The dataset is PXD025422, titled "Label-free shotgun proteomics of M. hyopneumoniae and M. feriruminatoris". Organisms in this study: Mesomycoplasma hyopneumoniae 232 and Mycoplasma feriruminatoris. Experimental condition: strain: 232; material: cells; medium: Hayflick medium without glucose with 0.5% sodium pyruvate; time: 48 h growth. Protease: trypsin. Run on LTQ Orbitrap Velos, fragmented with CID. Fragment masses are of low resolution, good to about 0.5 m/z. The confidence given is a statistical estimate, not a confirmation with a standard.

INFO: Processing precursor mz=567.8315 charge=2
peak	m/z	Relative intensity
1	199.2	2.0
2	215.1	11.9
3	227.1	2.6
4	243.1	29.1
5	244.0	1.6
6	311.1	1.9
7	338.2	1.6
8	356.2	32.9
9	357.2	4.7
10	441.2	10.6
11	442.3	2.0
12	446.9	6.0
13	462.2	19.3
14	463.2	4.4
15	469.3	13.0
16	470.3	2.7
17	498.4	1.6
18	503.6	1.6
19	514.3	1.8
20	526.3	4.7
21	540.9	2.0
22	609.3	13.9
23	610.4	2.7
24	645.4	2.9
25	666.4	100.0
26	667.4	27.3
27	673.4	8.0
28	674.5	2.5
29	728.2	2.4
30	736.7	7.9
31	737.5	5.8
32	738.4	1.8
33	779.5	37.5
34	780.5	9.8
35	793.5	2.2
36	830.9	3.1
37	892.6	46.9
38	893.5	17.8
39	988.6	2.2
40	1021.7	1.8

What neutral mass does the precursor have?
Evaluating 2 × (m/z − 1.00728) gives 1133.648 Da.

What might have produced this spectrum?
LELLGFPFAK
Match confidence: near certain

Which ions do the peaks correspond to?
462.2  y(4)
609.3  y(5) +F
666.4  y(6) +G
779.5  y(7) +L
892.6  y(8) +L
446.9  y(8)^2
243.1  b(2) +LE
356.2  b(3) +L
469.3  b(4) +L
526.3  b(5) +G
673.4  b(6) +F
988.6  b(9) +PFA
338.2  b(3)-H2O
215.1  a(2)
441.2  a(4)
645.4  a(6)
357.2  b(3) 13C
463.2  y(4) 13C
470.3  b(4) 13C
610.4  y(5) 13C
667.4  y(6) 13C
674.5  b(6) 13C
780.5  y(7) 13C
893.5  y(8) 13C

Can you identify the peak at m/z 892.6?
The peak at m/z 892.6 is y(8): the last 8 residues (LLGFPFAK), charge 1+.

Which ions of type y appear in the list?
y4, y5, y6, y7 and y8.

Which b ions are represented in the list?
b2, b3, b4, b5, b6 and b9.

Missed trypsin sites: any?
The peptide contains none.